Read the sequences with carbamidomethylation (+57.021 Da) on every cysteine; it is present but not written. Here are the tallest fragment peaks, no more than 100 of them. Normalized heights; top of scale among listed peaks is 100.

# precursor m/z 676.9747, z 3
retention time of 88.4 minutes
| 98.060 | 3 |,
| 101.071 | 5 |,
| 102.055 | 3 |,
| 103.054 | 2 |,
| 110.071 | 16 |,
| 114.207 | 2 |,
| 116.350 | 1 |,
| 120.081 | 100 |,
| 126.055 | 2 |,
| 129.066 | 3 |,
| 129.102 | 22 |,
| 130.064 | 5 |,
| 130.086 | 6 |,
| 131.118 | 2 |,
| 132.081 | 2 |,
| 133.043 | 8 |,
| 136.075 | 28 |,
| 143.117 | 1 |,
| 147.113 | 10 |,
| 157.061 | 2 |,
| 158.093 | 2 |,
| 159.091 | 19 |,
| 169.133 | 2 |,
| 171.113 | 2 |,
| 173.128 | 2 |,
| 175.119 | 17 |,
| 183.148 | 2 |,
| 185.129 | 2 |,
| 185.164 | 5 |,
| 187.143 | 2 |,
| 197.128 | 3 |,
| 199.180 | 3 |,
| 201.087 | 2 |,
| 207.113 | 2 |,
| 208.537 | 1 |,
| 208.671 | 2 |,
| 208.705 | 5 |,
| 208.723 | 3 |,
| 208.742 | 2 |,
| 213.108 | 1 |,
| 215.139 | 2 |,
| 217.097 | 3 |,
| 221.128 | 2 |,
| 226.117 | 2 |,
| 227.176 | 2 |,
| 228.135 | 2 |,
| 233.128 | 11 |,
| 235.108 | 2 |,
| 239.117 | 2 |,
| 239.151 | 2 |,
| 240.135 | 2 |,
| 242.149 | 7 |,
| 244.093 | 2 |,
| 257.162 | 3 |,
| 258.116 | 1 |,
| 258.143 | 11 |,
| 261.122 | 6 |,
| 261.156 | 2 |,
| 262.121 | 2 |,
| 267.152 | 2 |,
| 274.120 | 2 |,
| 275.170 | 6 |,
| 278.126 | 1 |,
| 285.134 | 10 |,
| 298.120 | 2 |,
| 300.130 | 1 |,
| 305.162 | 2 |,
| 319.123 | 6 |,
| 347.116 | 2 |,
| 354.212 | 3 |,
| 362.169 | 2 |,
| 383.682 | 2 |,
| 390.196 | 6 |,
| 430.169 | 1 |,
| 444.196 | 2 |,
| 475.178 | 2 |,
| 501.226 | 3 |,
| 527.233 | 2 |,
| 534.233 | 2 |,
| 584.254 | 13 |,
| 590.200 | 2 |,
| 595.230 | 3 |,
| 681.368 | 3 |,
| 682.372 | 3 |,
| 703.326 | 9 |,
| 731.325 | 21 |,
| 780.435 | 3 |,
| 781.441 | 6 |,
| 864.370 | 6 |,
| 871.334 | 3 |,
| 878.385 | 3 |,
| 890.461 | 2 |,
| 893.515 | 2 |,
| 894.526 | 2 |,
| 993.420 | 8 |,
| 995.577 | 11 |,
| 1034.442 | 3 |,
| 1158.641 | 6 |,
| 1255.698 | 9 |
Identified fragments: {"y1 +K": 147.113, "y2 +Q": 275.170, "y3 +D": 390.196, "y6 +CWQ": 864.370, "b2 +HF": 285.134, "b5 +GQG": 527.233, "b6 +G": 584.254, "b7 +F": 731.325, "b8 +F": 878.385, "y1-H2O": 129.102, "y1-NH3": 130.086, "y2-NH3": 258.143, "y4-NH3": 501.226, "b10-H2O": 1034.442, "a7": 703.326, "int FS-CO": 207.113, "int FS-H2O": 217.097, "int FS": 235.108, "int QD": 244.093, "int LC": 274.120, "int GQGG": 300.130, "int CW-CO": 319.123, "int CW": 347.116, "int WQD": 430.169, "int CWQD": 590.200, "Imm-Q": 101.071, "Imm-H": 110.071, "Imm-F": 120.081, "Imm-C(cam)": 133.043, "Imm-W": 159.091}
Best hit: HFGQGGFFSSLCWQDQK
Assignment confidence: confident, 99%
PTMs: only the fixed ones; Precursor error: +3.7 ppm; Matched intensity: 55%; Protein's organism: Felis catus; Observed mass: 2027.902 Da

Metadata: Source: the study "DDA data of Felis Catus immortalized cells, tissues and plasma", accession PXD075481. Sampled organism(s): Felis catus. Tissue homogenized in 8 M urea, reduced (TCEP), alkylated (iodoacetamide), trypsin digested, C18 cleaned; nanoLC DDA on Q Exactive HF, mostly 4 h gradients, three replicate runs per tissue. Sample conditions: material: brain tissue; health: healthy. Protease: trypsin. Mass spectrometer: Q Exactive HF. Fragmentation method: HCD.